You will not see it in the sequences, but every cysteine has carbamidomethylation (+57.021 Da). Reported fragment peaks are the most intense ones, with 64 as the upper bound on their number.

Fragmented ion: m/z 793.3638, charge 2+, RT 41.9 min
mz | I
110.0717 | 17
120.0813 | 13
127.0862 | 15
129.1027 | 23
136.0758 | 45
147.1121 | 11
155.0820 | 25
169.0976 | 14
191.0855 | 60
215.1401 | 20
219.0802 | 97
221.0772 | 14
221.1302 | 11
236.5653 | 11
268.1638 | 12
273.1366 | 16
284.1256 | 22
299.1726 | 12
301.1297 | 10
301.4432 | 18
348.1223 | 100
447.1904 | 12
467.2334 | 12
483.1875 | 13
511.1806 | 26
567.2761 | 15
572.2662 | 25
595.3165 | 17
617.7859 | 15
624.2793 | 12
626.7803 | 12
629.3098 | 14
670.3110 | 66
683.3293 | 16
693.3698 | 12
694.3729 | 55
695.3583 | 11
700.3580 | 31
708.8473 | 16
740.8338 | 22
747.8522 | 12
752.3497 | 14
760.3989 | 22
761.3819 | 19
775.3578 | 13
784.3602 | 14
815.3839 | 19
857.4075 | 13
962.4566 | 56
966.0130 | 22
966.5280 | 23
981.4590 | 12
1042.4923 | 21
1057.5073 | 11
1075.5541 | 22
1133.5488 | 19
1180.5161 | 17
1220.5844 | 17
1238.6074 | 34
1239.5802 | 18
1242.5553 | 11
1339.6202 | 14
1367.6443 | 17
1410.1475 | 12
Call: M[Oxidation]AEYLFDKHTLDS - 99%
Molecular formula: C70H104N16O24S
Calculated mass: 1584.7130 Da
Mass error: +0.0 ppm
Explained intensity: 55%
Bonds covered: 10 of 12
Precursor neutral mass: 1584.713 Da
Residues the ladder does not order: M1-A2, H9-T10
Ions assigned:
- immonium H, 110.0717
- immonium F, 120.0813
- immonium Y, 136.0758
- b2-CH4SO, 155.0820
- a2, 191.0855
- int TL, 215.1401
- b2, 219.0802
- y2, 221.0772
- b3-CH4SO, 284.1256
- b3, 348.1223
- b4-CH4SO, 447.1904
- a4, 483.1875
- b4, 511.1806
- y5, 572.2662
- b10-H2O++, 617.7859
- b5, 624.2793
- b10++, 626.7803
- b11++, 683.3293
- y6, 700.3580
- b12++, 740.8338
- parent-H2O++, 784.3602
- y7, 815.3839
- y8, 962.4566
- y9, 1075.5541
- y10-H2O, 1220.5844
- y10, 1238.6074
- y11, 1367.6443

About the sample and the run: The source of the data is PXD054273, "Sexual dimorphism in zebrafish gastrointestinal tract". Sample from Danio rerio. Recorded for this sample: material: gastrointestinal tract. The sample was digested using trypsin. Fragment spectra were generated by HCD and measured on Q Exactive HF.